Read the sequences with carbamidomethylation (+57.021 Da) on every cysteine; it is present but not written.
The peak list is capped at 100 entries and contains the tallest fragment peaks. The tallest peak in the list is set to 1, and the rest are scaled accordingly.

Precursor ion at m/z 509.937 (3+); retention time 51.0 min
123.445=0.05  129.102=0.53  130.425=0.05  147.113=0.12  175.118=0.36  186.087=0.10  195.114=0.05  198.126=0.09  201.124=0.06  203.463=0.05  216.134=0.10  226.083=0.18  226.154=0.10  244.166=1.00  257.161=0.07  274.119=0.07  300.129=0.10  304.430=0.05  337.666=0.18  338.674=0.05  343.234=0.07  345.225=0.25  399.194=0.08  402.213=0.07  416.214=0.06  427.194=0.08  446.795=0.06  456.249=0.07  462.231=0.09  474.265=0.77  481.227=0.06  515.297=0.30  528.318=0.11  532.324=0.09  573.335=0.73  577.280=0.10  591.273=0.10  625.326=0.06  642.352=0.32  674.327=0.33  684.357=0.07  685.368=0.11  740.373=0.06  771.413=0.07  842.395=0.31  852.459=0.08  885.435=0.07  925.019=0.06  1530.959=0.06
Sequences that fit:
#1 KSWLQNENANVPK: high
Molecular formula: C67H106N20O21; Matched intensity: 39%; Taxon: Bacillus subtilis; Order taken from the database: K1-S2, N6-E7, A9-N10
What each peak is: 129.102 (y(1)-H2O); 147.113 (y(1)); 198.126 (b(2)-H2O); 216.134 (b(2)); 226.154 (y(2)-H2O); 244.166 (y(2)); 300.129 (int. NAN); 343.234 (y(3)); 402.213 (b(3)); 515.297 (b(4)); 528.318 (y(5)); 625.326 (y(6)-NH3); 642.352 (y(6)); 740.373 (b(6)-NH3); 885.435 (y(8))
Looks chimeric with: TKGEPGTGNIVEAVR, 3+, precursor 509.94. Ions: 175.118 (y(1)); 345.225 (y(3)); 416.214 (b(4)); 474.265 (y(4)); 573.335 (y(5)); 842.395 (b(9))

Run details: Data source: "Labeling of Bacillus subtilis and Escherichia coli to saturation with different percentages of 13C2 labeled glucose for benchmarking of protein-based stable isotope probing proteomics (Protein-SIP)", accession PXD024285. The study's record names Escherichia coli and Bacillus subtilis subsp. subtilis 6051-HGW. Sample details: strain: ATCC 6051; material: cells; medium: Bacillus minimal medium with glucose; treatment: glucose-2-13C labeling; dose: 0% 13C2 glucose (natural abundance). The digesting enzyme was trypsin. These are HCD spectra acquired on Q Exactive Plus.